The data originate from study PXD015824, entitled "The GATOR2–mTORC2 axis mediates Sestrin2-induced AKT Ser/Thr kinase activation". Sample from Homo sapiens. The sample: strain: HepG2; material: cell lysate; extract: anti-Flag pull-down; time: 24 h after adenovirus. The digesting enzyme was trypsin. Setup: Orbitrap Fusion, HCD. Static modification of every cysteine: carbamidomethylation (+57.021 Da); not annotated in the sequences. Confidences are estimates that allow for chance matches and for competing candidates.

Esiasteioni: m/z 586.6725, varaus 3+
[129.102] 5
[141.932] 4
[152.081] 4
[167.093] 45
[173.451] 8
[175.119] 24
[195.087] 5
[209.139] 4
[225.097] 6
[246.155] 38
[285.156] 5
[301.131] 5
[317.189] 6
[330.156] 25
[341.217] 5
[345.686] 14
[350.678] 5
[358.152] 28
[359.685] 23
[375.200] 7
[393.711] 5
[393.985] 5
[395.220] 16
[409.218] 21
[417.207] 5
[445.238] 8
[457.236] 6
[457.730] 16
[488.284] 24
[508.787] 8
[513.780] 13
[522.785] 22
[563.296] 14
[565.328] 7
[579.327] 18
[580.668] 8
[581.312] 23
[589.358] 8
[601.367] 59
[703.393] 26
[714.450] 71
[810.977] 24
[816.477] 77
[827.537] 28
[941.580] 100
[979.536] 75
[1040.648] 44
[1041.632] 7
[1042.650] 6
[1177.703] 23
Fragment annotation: {"175.119": "y1", "246.155": "y2", "375.200": "y3", "488.284": "y4", "601.367": "y5", "714.450": "y6", "827.537": "y7", "941.580": "y8", "1040.648": "y9", "1177.703": "y10", "589.358": "y10 2+", "810.977": "y14 2+", "225.097": "b2", "581.312": "b5", "359.685": "b6 2+", "409.218": "b7 2+", "522.785": "b9 2+", "579.327": "b10 2+", "563.296": "b5-H2O", "350.678": "b6-H2O 2+", "457.236": "b8-H2O 2+", "457.730": "b8-NH3 2+", "513.780": "b9-H2O 2+", "580.668": "prec-H2O 3+", "341.217": "internal NLL"}
Peptide candidates:
#1 HSEKVHVNLLLLEAR | 0.90
#2 HSEKVHVNLLLIEAR | 0.10
PTMs: none
Chemical formula: C78H132N24O22
Intensity explained: 61%
Bonds covered: 12 of 14